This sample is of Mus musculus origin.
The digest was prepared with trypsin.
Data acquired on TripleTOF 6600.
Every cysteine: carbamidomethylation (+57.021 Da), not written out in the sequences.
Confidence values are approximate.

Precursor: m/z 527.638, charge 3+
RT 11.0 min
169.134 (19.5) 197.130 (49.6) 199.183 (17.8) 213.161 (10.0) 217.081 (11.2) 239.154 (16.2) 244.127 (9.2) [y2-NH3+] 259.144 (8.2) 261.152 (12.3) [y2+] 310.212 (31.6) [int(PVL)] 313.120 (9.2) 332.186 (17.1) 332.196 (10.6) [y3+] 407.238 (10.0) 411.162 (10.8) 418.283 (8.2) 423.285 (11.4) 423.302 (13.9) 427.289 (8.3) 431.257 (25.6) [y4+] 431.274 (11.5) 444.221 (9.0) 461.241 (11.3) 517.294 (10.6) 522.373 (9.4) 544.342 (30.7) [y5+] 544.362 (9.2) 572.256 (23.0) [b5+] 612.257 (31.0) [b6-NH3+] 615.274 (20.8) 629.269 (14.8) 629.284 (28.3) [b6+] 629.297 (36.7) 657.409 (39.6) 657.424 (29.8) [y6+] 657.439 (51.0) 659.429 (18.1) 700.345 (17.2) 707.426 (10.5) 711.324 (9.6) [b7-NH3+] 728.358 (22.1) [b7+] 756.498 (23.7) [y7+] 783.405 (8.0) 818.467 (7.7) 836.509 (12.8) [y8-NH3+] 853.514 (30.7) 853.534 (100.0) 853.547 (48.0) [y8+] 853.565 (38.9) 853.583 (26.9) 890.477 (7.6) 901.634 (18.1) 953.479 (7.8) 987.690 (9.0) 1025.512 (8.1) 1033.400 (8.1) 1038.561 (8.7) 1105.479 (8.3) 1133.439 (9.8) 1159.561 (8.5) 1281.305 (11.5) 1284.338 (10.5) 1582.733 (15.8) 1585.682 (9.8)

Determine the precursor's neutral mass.
(m/z − 1.00728) × 3 = 1579.892 Da.

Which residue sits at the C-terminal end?
K (lysine).

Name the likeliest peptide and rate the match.
* ISENQGVPVLIVANK, 99%

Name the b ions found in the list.
b5, b6 and b7.